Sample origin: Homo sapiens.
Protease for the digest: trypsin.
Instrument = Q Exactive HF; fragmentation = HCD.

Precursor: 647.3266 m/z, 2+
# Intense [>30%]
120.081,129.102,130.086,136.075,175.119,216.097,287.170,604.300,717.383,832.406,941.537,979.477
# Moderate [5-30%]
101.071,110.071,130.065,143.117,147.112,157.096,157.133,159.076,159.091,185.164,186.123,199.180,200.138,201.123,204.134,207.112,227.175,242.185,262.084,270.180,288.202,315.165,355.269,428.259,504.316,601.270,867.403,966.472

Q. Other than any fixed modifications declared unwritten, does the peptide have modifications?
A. Negative.

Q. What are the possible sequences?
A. TGGVFDISNLDR [very strong, 99%]

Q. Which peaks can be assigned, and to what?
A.
ion	m/z
F immonium	120.081
b2	159.076
y1	175.119
b3	216.097
a4	287.170
b4	315.165
y5	604.300
y6	717.383
y7	832.406
y8	979.477

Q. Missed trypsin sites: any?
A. There are none.

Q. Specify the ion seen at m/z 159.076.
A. The signal at m/z 159.076 is annotated b2: the first 2 residues (TG), charge 1+.

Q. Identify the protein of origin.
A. Creatine kinase U-type, mitochondrial (CKMT1A, P12532), residues 363 to 374.

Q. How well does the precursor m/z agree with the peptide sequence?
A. The expected m/z is 647.3253, making the error +2.0 ppm.